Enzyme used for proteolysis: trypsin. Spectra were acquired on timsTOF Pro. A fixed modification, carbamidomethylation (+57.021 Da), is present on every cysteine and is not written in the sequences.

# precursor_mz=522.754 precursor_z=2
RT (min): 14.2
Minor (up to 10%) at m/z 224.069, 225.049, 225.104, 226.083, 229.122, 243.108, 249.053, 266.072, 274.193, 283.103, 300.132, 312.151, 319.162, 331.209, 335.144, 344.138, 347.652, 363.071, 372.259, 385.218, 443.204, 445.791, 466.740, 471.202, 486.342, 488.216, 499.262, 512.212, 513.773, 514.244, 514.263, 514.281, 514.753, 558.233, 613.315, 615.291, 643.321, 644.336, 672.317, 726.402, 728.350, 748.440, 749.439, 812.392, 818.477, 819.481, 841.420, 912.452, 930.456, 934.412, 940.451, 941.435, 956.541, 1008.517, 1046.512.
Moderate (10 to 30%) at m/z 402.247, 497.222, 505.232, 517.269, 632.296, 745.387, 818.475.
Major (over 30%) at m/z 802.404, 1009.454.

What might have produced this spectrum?
NQGLDDAGVR
Confidence in the match: 0.99

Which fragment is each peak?
mz,ion
274.193,y2
331.209,y3
402.247,y4
517.269,y5
632.296,y6
745.387,y7
802.404,y8
930.456,y9
243.108,b2
300.132,b3
385.218,y4-NH3
499.262,y5-H2O
728.350,y7-NH3
912.452,y9-H2O
226.083,b2-NH3
283.103,b3-NH3
514.244,p-NH3++
Looks chimeric with: SHAFDLPKK/2 at m/z 521.79, with y3 372.259, b4 443.204, b5 558.233, y7 818.477